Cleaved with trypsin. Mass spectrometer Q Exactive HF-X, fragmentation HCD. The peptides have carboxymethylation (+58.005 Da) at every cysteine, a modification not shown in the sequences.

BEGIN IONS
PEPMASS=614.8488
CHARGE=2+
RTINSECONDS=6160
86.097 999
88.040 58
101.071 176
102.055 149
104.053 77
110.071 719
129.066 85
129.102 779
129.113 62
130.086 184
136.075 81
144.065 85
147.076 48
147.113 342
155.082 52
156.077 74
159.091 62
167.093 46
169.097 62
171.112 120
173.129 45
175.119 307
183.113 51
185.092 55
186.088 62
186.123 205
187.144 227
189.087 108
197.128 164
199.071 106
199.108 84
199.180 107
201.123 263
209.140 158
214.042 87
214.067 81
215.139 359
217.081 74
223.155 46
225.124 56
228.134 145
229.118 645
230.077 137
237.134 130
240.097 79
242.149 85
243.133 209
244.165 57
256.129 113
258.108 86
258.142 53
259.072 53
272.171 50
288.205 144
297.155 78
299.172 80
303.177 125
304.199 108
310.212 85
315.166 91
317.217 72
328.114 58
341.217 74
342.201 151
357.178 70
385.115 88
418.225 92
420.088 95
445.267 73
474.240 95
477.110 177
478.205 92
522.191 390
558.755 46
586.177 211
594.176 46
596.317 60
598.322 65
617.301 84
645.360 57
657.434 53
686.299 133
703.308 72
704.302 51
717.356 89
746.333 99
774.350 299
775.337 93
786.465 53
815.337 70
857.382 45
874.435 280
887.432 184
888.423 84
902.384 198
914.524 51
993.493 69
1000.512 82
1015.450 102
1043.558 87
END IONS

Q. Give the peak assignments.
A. L/I immonium = 86.097, Q immonium = 101.071, E immonium = 102.055, y1-H2O+ = 129.102, y1-NH3+ = 130.086, y1+ = 147.113, b2-NH3+ = 169.097, b2+ = 186.123, b3-H2O+ = 297.155, b3+ = 315.166, y3+ = 317.217, y6+ = 657.434, y7+ = 786.465, y8+ = 914.524, y9+ = 1043.558

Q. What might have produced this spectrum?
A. GKEQELVQAVK
Match probability: 0.99

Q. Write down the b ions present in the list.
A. b2 and b3.

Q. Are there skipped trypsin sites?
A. Yes: after K2 (1 in all).

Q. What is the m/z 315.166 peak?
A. Ion b3+ is the peak at m/z 315.166: the first 3 residues (GKE), charge 1+.